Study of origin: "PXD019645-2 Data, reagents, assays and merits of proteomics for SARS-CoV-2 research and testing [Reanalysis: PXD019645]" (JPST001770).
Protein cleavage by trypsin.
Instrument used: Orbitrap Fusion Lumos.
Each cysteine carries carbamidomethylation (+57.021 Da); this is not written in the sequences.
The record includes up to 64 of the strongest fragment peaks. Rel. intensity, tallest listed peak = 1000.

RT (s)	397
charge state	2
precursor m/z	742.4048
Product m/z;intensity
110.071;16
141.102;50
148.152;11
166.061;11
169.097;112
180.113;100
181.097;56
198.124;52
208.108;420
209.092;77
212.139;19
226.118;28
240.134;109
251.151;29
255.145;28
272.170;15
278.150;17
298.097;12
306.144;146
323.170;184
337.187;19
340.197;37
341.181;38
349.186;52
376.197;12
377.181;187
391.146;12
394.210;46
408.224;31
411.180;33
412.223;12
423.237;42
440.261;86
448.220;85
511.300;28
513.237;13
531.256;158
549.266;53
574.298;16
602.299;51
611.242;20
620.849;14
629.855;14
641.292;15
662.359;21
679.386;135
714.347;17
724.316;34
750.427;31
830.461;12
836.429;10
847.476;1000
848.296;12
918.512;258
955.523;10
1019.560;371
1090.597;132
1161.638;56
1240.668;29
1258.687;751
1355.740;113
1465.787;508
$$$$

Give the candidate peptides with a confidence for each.
QPPAATAPAPAAPAPR 0.99

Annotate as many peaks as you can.
mz,ion
141.102,internal PA-CO
169.097,internal PA
198.124,a2
208.108,b2-H2O
209.092,b2-NH3
226.118,b2
240.134,internal PAA
255.145,y2-NH3
272.170,y2
306.144,b3-NH3
323.170,b3
337.187,internal PPAA
341.181,internal PAAT
376.197,b4-H2O
377.181,b4-NH3
394.210,b4
408.224,internal PAPAA
423.237,y4-NH3
440.261,y4
448.220,b5-NH3
511.300,y5
549.266,b6-NH3
620.849,y14-H2O 2+
662.359,y7-NH3
679.386,y7
750.427,y8
847.476,y9
918.512,y10
1019.560,y11
1090.597,y12
1161.638,y13
1240.668,y14-H2O
1258.687,y14
1355.740,y15

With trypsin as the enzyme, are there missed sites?
None.

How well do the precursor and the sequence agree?
Calc. m/z 742.4044, error +0.5 ppm.